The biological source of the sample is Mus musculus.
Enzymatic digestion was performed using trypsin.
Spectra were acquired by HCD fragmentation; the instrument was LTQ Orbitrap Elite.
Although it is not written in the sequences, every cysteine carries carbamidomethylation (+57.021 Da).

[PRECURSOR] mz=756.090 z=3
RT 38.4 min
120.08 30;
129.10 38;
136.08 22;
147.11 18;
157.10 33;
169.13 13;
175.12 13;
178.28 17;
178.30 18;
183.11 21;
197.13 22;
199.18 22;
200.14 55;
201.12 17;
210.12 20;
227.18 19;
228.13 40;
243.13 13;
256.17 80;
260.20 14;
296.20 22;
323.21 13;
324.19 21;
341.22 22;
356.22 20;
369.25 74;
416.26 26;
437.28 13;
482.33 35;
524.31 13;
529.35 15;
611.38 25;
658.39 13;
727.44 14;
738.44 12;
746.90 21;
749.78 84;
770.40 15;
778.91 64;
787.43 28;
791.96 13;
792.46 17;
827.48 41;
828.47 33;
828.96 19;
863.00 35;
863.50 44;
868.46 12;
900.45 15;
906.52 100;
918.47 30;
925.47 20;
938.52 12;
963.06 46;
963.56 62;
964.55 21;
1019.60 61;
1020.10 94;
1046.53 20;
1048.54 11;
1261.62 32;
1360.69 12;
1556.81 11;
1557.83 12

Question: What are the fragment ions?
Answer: 175.12: y1 +R; 416.26: y4 +GLA; 529.35: y5 +L; 658.39: y6 +E; 787.43: y7 +E; 918.47: y8 +M; 1046.53: y9 +Q; 1261.62: y11 +SQ; 1360.69: y12 +V; 1556.81: y14 +PV; 778.91: y14(2+); 157.10: b1 +[+43.0058]-L; 256.17: b2 +V; 369.25: b3 +L; 482.33: b4 +L; 611.38: b5 +E; 129.10: a1; 296.20: VPV internal; 356.22: LLE internal

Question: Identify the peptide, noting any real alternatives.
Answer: [+43.0058]-LVLLEVPVVSQQMEELGLAR 90%

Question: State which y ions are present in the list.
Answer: y1, y4, y5, y6, y7, y8, y9, y11, y12 and y14.